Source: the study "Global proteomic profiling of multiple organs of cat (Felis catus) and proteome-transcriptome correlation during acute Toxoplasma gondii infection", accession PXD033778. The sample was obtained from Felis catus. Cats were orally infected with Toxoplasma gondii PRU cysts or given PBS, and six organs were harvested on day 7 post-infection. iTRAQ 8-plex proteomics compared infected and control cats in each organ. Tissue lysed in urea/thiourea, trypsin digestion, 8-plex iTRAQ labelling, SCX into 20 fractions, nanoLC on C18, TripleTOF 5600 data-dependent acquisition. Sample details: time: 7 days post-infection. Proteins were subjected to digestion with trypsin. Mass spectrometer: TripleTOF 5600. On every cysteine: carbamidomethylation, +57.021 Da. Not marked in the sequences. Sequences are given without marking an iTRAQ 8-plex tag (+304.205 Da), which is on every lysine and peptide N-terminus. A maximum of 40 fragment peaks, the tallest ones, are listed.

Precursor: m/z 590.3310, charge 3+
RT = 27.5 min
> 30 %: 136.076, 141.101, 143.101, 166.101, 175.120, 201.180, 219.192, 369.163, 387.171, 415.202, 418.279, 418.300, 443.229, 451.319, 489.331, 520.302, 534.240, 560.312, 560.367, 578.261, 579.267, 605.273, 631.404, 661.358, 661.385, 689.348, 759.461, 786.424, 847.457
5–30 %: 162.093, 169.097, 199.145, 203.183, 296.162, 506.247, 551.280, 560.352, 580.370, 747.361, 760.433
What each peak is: immonium Y = 136.076 | y1+ = 175.120 | b2+ = 489.331 | y6+ = 560.312 | b3+ = 560.367 | b4+ = 631.404 | y7+ = 661.358 | b5+ = 759.461 | y8+ = 760.433 | y9+ = 847.457
Peptide candidates:
  IAAAQYSVTGSAVAR | 99%
Modified residues: only the fixed ones | Precursor mass error: -4.2 ppm | Bond coverage: 9 of 14 | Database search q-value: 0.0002 | Protein match: ENTH domain-containing protein (SNAP91, A0ABI7X603) | Organism: Felis catus | Observed mass: 1767.971 Da | Order not shown by the fragments: I1-A2, G10-A14